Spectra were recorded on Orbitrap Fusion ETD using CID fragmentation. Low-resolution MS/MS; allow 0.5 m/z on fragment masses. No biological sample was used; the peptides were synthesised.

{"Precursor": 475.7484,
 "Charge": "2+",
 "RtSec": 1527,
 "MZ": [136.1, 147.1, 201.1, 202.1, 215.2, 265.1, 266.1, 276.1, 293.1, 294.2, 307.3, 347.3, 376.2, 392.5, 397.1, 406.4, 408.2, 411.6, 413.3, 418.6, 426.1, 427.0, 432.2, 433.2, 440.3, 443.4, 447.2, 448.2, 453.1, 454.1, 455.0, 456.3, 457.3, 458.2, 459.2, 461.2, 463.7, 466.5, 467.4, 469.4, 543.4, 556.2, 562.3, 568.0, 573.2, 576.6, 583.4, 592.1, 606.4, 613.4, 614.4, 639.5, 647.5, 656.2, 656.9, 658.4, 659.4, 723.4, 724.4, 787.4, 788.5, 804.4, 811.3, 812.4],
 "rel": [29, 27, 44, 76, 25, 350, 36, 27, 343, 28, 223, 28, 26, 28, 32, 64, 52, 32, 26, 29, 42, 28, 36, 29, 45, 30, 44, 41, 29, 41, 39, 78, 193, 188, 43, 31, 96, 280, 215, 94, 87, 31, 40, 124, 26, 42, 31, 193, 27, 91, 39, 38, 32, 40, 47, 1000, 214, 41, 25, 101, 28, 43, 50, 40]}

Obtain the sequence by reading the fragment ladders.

Precursor: m/z 475.7484; charge: 2+; neutral mass: 949.482 Da.

Starting from water plus a proton (19.018), the y series reads from the C-terminus:
y1 147.1: +128.1 = K/Q
y? 456.3: +309.2 = residues not identified by this step
y? 543.4: +87.1 = S
y? 658.4: +115.0 = D
y? 787.4: +129.0 = E
Mass difference, last y ion to MH+: 163.1 = Y

We read the b series from the N-terminus, starting from a proton (1.007):
b2 293.1: +292.1 = perhaps E + Y (order unknown)
b3 408.2: +115.1 = D
b? 804.4: +396.2 = residues not identified by this step
MH+ less water exceeds the last b ion by 128.1, corresponding to K/Q

Sequence with mass gaps: YEDS{309.2}(K/Q).

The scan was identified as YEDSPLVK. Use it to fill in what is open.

PLV weighs 309.205, for the gap of 309.2.
Peptide mass: 949.476 Da (calculated).

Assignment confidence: confident
Assignments: 147.1 = y1 | 265.1 = a2 | 293.1 = b2 | 408.2 = b3 | 456.3 = y4 | 466.5 = parent-H2O++ | 543.4 = y5 | 658.4 = y6 | 659.4 = y6 isotope | 787.4 = y7 | 788.5 = y7 isotope | 804.4 = b7